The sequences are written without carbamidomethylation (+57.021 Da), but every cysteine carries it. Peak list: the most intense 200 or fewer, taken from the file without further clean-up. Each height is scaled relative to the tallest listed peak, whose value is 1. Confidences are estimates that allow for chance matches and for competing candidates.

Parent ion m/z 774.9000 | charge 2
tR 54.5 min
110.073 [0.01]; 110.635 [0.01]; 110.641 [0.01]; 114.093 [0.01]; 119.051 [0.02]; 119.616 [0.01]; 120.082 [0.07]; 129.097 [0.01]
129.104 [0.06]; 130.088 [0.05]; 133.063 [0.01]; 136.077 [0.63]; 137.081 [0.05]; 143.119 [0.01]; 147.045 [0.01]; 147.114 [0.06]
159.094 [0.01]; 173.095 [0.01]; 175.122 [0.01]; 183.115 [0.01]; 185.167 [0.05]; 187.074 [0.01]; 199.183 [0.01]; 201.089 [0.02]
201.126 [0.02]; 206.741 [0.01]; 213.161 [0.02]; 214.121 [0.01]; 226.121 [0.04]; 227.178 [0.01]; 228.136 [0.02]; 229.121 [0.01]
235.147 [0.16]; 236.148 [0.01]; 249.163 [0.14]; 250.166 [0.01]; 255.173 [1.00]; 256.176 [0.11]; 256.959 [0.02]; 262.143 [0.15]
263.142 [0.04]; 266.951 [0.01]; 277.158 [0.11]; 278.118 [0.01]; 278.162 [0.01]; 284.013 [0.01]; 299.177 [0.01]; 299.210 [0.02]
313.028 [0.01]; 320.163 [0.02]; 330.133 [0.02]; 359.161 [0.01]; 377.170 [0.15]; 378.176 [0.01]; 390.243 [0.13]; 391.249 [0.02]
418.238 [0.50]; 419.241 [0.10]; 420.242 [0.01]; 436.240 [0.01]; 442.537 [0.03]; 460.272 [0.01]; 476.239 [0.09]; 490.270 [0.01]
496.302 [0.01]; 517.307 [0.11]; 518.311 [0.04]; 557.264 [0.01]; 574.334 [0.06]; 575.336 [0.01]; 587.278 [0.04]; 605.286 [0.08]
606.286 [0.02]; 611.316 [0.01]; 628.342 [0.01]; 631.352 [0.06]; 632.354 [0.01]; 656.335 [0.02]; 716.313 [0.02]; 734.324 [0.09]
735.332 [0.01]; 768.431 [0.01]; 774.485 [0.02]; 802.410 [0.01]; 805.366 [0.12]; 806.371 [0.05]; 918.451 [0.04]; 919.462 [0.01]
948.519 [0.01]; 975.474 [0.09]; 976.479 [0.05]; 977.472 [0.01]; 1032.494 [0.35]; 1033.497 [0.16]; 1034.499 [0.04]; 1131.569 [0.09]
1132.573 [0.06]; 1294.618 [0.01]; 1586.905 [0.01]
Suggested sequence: (ac)-VLYVGGLAEEVDDK 99%
PTMs: acetylation on the N-terminus
Molecular formula: C69H109N15O25
Error: +8.7 ppm
Source protein: Peptidyl-prolyl cis-trans isomerase E (PPIE, Q9UNP9)
Position in protein: 7-20
Protein's organism: Homo sapiens
Assignments: [(114.093, "a1"), (129.104, "y1-18"), (130.088, "y1-17"), (136.077, "imm(Y)"), (137.081, "imm(Y) isotope"), (147.114, "y1"), (173.095, "int. AE-28"), (201.089, "int. AE"), (201.126, "int. EV-28"), (214.121, "int. VGG"), (227.178, "a2"), (228.136, "int. GGL"), (229.121, "int. EV"), (235.147, "int. YV-28"), (236.148, "int. YV-28 isotope"), (249.163, "int. LY-28"), (250.166, "int. LY-28 isotope"), (255.173, "b2"), (256.176, "b2 isotope"), (262.143, "y2"), (263.142, "int. YV"), (277.158, "int. LY"), (278.162, "int. LY isotope"), (299.177, "int. GGLA"), (320.163, "int. YVG"), (330.133, "int. AEE"), (359.161, "y3-18"), (377.170, "y3"), (378.176, "y3 isotope"), (390.243, "a3"), (391.249, "a3 isotope"), (418.238, "b3"), (419.241, "b3 isotope"), (420.242, "b3 2nd isotope"), (476.239, "y4"), (517.307, "b4"), (518.311, "b4 isotope"), (574.334, "b5"), (575.336, "b5 isotope"), (587.278, "y5-18"), (605.286, "y5"), (606.286, "y5 isotope"), (631.352, "b6"), (632.354, "b6 isotope"), (716.313, "y6-18"), (734.324, "y6"), (735.332, "y6 isotope"), (805.366, "y7"), (806.371, "y7 isotope"), (918.451, "y8"), (919.462, "y8 isotope"), (975.474, "y9"), (976.479, "y9 isotope"), (1032.494, "y10"), (1033.497, "y10 isotope"), (1034.499, "y10 2nd isotope"), (1131.569, "y11"), (1132.573, "y11 isotope"), (1294.618, "y12")]

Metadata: Species of origin: Homo sapiens. The digesting enzyme was trypsin. Note that fragmentation was by HCD.